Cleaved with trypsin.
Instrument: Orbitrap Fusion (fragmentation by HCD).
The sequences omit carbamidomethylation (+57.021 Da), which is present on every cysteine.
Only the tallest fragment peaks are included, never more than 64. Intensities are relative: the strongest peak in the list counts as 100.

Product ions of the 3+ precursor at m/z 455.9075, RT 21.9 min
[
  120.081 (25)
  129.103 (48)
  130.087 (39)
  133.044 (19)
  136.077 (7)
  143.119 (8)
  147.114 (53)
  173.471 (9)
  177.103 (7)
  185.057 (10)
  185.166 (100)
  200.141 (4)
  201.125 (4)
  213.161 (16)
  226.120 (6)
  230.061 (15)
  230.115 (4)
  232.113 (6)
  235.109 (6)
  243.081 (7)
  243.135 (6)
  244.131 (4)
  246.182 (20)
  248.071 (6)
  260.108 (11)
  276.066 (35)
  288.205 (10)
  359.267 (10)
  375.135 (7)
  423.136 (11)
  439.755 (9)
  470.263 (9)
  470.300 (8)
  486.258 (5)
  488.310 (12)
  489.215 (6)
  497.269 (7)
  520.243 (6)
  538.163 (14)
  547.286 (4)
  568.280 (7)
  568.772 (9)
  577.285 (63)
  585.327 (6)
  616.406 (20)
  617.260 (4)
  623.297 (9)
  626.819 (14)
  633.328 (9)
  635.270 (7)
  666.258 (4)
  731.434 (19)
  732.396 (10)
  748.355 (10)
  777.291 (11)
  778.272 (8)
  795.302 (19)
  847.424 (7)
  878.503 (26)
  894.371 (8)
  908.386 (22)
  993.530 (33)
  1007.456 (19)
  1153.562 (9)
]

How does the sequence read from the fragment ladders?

A neutral mass of 1364.701 Da follows from the precursor at m/z 455.9075 with charge 3+.

Here is the y series, read from the C-terminus and starting from water plus a proton (19.018):
y1 147.114: +128.096 = K
y2 246.182: +99.068 = V
y3 359.267: +113.085 = L/I
y4 488.310: +129.043 = E
y5 616.406: +128.096 = K
y6 731.434: +115.028 = D
y7 878.503: +147.069 = F
y8 993.530: +115.027 = D
y9 1153.562: +160.032 = C(+57.02)
From: last y ion; to: whole peptide (MH+); difference: 212.15 = a gap (could be L/I + V, in either order)

b ions: N-terminus first, starting mass one proton (1.007):
b2 213.161: +212.154 = a gap (could be L/I + V, in either order)
b(n) 1007.456: +794.295 = a gap that this step does not resolve
Step from the final b ion to the whole peptide (MH+ - H2O): 340.24 = a gap that this step does not resolve

Together the steps give <212.154>CDFDKELVK, with each open stretch written as its mass. Read L as L or I.

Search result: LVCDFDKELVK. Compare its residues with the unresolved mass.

212.154: LV, 212.152 by calculation
Whole peptide: calculated 1364.701 Da, measured 1364.701.

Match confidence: 99%
Labelled peaks: 185.166: a2, 577.285: y9 2+, 147.114: y1, 129.103: y1-H2O, 130.087: y1-NH3, 276.066: CD internal, 993.530: y8, 878.503: y7, 120.081: Imm-F, 246.182: y2, 616.406: y5, 731.434: y6, 1007.456: b8, 133.044: Imm-C(cam), 213.161: b2, 626.819: y10 2+, 538.163: CDFD internal, 488.310: y4, 260.108: VC internal, 423.136: CDF internal, 359.267: y3, 568.772: y9-NH3 2+, 1153.562: y9, 439.755: y7 2+, 470.300: y4-H2O, 497.269: y8 2+, 375.135: VCD internal, 568.280: y9-H2O 2+, 248.071: CD-CO internal, 232.113: VC-CO internal, 520.243: FDKE internal, 243.135: EL internal, 486.258: DKEL internal, 244.131: DK internal